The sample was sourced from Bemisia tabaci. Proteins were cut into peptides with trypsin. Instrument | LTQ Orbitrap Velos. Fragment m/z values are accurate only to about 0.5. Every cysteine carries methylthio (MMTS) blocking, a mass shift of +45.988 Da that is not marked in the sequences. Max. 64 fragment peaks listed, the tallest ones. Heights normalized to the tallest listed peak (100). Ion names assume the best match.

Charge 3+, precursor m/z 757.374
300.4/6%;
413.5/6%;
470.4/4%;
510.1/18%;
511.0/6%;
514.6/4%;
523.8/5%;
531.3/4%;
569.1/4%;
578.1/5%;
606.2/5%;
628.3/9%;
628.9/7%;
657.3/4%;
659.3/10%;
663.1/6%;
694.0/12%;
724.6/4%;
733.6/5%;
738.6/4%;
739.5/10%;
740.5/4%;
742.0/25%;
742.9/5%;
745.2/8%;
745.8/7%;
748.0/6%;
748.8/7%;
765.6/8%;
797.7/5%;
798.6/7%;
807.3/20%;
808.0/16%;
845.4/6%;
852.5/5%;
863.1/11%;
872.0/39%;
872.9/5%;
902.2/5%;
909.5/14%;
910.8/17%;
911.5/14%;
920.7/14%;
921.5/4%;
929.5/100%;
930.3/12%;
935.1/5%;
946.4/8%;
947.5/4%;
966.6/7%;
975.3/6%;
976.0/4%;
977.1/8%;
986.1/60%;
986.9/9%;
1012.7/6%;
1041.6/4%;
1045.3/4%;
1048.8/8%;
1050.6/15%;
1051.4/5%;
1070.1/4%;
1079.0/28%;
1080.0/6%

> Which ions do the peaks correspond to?
y4: 531.3
y5: 659.3
y7: 845.4
y8: 946.4
y11²⁺: 628.3
y12²⁺: 694.0
y14²⁺: 807.3
y15²⁺: 872.0
y16²⁺: 929.5
y17²⁺: 986.1
y18²⁺: 1050.6
y19²⁺: 1079.0
b6: 657.3
b17²⁺: 935.1
b19²⁺: 1048.8
y13-H2O²⁺: 742.0
y15-H2O²⁺: 863.1
y16-H2O²⁺: 920.7
y17-H2O²⁺: 977.1
y8 M+1: 947.5

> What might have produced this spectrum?
* LGELDELNMTAHTSVQEVQR (99%)

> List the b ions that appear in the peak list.
b6, b17 and b19.

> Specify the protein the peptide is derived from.
Ribosome-binding protein 1 (BEMITA_LOCUS13219, A0A9P0F936), residues 534 to 553.

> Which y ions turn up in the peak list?
y4, y5, y7, y8, y11, y12, y14, y15, y16, y17, y18 and y19.